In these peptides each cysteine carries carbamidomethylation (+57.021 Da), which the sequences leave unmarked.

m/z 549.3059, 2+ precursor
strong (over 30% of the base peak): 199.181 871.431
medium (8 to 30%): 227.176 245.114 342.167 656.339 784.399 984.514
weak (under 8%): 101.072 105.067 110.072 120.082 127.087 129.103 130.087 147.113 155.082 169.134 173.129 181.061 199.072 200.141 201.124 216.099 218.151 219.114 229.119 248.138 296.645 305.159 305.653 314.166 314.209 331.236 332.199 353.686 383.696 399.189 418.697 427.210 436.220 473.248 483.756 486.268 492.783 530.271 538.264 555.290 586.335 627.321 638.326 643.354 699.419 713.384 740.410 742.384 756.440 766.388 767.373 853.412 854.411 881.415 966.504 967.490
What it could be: {"ILSQTRGPPE": "99%"}
Modifications: none
Theoretical neutral mass: 1096.5877 Da
Explained intensity: 82%
From protein: Xylulose kinase (XYLB, O75191)
Organism: Homo sapiens
Observed mass: 1096.597 Da
Peaks accounted for:
245.114 → y2
342.167 → y3
399.189 → y4
555.290 → y5
656.339 → y6
784.399 → y7
871.431 → y8
436.220 → y8^2
984.514 → y9
227.176 → b2
314.209 → b3
699.419 → b6
756.440 → b7
538.264 → y5-17
638.326 → y6-18
766.388 → y7-18
767.373 → y7-17
383.696 → y7-18^2
853.412 → y8-18
854.411 → y8-17
427.210 → y8-18^2
966.504 → y9-18
967.490 → y9-17
483.756 → y9-18^2
199.181 → a2
127.087 → GP-28 internal
155.082 → GP internal
173.129 → LS-28 internal
201.124 → LS internal
216.099 → SQ internal
473.248 → SQTR internal
101.072 → imm(Q)

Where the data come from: This sample is of Homo sapiens origin. Fragmented by HCD.